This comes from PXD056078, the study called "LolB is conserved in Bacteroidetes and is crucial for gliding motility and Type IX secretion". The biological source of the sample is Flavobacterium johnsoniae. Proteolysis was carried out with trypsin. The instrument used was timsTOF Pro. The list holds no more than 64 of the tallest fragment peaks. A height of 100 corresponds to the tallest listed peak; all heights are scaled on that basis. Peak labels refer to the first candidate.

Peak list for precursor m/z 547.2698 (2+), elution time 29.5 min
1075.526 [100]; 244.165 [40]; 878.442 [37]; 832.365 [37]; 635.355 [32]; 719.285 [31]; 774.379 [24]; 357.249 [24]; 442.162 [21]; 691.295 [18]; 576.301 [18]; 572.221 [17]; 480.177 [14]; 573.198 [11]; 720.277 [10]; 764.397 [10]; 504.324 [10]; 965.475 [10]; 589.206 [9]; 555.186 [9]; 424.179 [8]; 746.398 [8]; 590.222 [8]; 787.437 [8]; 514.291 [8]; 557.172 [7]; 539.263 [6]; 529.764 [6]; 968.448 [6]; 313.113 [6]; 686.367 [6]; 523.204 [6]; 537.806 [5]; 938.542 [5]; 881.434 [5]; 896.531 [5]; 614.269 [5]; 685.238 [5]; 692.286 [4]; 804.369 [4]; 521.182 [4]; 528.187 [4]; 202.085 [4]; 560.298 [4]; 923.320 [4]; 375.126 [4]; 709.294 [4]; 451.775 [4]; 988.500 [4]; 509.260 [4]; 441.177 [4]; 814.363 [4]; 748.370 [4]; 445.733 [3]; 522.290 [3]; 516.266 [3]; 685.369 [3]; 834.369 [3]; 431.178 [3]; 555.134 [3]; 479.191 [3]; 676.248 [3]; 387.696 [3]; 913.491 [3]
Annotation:
- y2 +PK, 244.17
- y3 +L, 357.25
- y5 +MF, 635.36
- y6 +E, 764.40
- y7 +N, 878.44
- y8 +S, 965.48
- b5, 590.22
- b3-NH3, 313.11
- b5-NH3, 573.20
- b6-H2O, 719.29
- b7-H2O, 832.37
Plausible peptides:
  QSNEMFLPK - 0.99
Modified residues: none
Theoretical neutral mass: 1092.5274 Da
Precursor mass error: -2.1 ppm
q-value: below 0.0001
Protein match: Ribosomal RNA small subunit methyltransferase E (SAMN05444388_10264, A0A1M5IEG7)
Protein positions: 133-141
Observed mass: 1092.525 Da
Order not shown by the fragments: P8-K9